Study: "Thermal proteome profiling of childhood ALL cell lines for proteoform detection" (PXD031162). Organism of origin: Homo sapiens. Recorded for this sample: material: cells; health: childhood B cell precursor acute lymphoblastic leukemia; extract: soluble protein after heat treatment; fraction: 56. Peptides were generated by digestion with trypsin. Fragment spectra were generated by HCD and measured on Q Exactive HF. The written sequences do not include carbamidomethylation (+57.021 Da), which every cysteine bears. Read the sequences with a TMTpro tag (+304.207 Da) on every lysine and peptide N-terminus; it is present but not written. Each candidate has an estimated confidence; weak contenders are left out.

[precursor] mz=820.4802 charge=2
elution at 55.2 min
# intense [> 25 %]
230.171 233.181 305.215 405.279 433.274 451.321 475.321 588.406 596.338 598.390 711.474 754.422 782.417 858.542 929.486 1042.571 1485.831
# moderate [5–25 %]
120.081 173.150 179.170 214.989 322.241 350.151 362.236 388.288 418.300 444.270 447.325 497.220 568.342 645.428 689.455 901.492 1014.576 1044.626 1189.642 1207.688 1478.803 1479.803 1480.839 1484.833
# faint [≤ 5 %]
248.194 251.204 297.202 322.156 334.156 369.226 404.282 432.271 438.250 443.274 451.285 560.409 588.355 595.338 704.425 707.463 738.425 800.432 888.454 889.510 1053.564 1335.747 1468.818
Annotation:
y1+: 451.321
y2+: 598.390
y3+: 711.474
y4+: 858.542
y5+: 1044.626
y6+: 1207.688
b1+: 433.274
b2+: 596.338
b3+: 782.417
b4+: 929.486
b5+: 1042.571
b6+: 1189.642
a1+: 405.279
a2+: 568.342
a3+: 754.422
a4+: 901.492
a5+: 1014.576
internal YW-CO: 322.156
internal WF: 334.156
internal YW: 350.151
internal YWF: 497.220
immonium F: 120.081
intact tag: 305.215
Candidate: QYWFIFK 0.99
Modifications: only the fixed ones
Theoretical neutral mass: 1638.9419 Da
Intensity explained: 65%
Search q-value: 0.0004
Source protein: Fermitin family homolog 1 (FERMT1, Q9BQL6)